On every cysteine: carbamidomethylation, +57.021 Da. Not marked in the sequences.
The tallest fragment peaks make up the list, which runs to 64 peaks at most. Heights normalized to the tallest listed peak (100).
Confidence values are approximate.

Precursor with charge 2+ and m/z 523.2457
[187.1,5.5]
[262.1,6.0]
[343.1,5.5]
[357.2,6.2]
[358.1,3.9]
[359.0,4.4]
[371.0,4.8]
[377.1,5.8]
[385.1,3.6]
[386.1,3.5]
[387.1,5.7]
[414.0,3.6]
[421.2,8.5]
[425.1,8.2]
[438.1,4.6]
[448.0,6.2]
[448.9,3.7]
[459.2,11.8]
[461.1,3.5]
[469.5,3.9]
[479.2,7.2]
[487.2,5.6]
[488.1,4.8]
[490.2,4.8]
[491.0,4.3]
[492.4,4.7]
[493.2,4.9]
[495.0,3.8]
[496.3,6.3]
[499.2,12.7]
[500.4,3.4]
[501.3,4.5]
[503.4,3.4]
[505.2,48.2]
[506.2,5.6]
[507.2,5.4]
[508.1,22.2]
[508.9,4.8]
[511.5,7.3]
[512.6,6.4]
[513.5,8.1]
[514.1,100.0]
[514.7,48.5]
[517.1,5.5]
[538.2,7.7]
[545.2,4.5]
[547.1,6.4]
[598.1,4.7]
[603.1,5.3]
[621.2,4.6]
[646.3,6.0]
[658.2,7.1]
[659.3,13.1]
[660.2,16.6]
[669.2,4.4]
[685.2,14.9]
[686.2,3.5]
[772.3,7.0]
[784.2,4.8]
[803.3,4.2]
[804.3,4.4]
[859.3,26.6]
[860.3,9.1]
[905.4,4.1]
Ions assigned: 187.1 is b2, 262.1 is y2, 421.2 is y7-H2O^2, 425.1 is y3, 490.2 is b5-H2O, 508.1 is b5, 508.9 is b5 isotope, 514.1 is prec-H2O^2, 538.2 is y4, 621.2 is b6, 685.2 is y5, 686.2 is y5 isotope, 772.3 is y6, 784.2 is b7, 859.3 is y7, 860.3 is y7 isotope
Shortlist:
- ADSSFLYDK (prob. 0.99)
Mods: none | Precursor error: +0.4 ppm | Matched intensity: 40% | Cleavages seen: 6 of 8 | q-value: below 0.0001 | Organism: Escherichia coli | Neutral mass: 1044.477 Da | Residues the ladder does not order: A1-D2, D8-K9

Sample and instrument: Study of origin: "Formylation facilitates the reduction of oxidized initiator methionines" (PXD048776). organism=Escherichia coli. The study asks how formylation or acetylation of initiator methionines affects their oxidation and their enzymatic reduction by methionine sulfoxide reductases. These two runs appear to be in vitro assays of a formylated MobB N-terminal substrate reduced by MsrA or by MsrB. Experimental condition: method: C18 nanoLC, Orbitrap Fusion Lumos, positive mode, DDA CID. The enzyme used for digestion was trypsin. Fragmented by CID. Fragment tolerance: 0.5 m/z.